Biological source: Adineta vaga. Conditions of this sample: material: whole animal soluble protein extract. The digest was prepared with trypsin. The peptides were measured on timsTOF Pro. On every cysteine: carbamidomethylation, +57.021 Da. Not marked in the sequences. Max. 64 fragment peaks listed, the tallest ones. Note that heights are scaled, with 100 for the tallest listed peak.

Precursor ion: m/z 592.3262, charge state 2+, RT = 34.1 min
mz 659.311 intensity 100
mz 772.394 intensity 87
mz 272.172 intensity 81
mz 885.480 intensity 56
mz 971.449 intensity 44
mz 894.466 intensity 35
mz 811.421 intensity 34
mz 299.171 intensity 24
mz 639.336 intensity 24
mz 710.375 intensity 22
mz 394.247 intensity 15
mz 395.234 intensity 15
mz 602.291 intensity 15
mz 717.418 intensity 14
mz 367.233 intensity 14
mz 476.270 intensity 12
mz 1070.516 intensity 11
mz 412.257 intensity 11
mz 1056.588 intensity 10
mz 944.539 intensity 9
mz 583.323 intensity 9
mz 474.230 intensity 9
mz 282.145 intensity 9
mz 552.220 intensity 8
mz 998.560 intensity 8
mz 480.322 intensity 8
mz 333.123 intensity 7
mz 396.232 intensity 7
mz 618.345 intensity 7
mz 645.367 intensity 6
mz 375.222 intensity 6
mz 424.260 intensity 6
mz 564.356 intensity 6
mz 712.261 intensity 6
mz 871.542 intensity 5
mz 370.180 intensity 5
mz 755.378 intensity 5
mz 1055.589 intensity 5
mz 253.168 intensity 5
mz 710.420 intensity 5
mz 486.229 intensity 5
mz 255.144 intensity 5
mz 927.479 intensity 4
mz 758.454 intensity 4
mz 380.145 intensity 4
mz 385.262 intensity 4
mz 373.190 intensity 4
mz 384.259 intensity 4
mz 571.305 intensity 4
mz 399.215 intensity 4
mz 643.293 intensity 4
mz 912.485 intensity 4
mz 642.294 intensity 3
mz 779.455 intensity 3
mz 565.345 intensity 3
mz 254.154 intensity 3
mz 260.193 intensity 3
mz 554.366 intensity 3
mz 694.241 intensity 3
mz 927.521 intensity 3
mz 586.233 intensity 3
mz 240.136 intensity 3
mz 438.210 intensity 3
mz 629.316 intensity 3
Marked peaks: 659.311 = y6, 772.394 = y7, 272.172 = y2, 885.480 = y8, 894.466 = b9-H2O, 299.171 = b3, 394.247 = b4-H2O, 602.291 = y5, 412.257 = b4, 583.323 = p-H2O^2, 474.230 = y4, 282.145 = b3-NH3, 998.560 = y9, 564.356 = b6-H2O, 1055.589 = y10, 710.420 = b7, 255.144 = y2-NH3, 384.259 = a4, 912.485 = b9
Likeliest peptide: QGLIIGQSDPR
ID confidence: confident
PTMs: none
Theoretical neutral mass: 1182.6357 Da
Precursor error: +1.8 ppm
Intensity explained: 57%
Backbone bonds with an ion: 8 of 10
Residues whose order the peaks leave open: S8-D9, P10-R11